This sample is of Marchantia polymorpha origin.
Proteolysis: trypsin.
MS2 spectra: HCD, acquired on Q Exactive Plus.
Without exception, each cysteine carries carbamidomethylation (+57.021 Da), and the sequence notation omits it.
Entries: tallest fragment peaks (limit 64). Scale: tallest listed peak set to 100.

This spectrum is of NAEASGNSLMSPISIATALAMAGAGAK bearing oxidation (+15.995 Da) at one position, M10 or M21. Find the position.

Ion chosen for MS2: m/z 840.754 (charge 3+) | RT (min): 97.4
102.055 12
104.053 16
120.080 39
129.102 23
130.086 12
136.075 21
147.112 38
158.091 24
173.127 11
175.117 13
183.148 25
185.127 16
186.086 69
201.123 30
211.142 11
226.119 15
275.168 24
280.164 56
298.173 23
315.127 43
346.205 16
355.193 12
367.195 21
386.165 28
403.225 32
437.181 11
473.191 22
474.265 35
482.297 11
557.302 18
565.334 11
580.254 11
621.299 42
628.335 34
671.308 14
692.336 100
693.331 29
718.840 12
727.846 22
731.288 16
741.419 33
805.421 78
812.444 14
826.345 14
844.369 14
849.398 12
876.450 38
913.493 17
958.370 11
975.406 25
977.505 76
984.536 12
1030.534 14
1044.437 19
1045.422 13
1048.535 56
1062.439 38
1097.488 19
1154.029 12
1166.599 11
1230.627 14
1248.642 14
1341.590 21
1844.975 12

When tested against y8+ at 692.336, y9+ at 805.421 and y11+ at 977.505, the placement at M21 holds and the placement at M10 does not. Position of the modification: M21. Written out: NAEASGNSLMSPISIATALAM[Oxidation]AGAGAK.

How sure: 99%
What each peak is: 147.11 -> y1+, 275.17 -> y3+, 346.21 -> y4+, 403.23 -> y5+, 474.27 -> y6+, 621.30 -> y7+, 692.34 -> y8+, 805.42 -> y9+, 876.45 -> y10+, 977.51 -> y11+, 1048.54 -> y12+, 1248.64 -> y14+, 186.09 -> b2+, 315.13 -> b3+, 386.17 -> b4+, 473.19 -> b5+, 731.29 -> b8+, 844.37 -> b9+, 975.41 -> b10+, 1062.44 -> b11+, 129.10 -> y1-H2O+, 130.09 -> y1-NH3+, 201.12 -> y2-NH3+, 557.30 -> y7-CH4SO+, 628.34 -> y8-CH4SO+, 741.42 -> y9-CH4SO+, 984.54 -> y12-CH4SO+, 1030.53 -> y12-H2O+, 1230.63 -> y14-H2O+, 826.35 -> b9-H2O+, 958.37 -> b10-NH3+, 1044.44 -> b11-H2O+, 1045.42 -> b11-NH3+, 1341.59 -> b14-H2O+, 158.09 -> a2+, 183.15 -> internal-PI-CO, 185.13 -> internal-IA, 211.14 -> internal-PI, 280.16 -> internal-SPI-H2O, 298.17 -> internal-SPI, 102.06 -> immonium E, 104.05 -> immonium M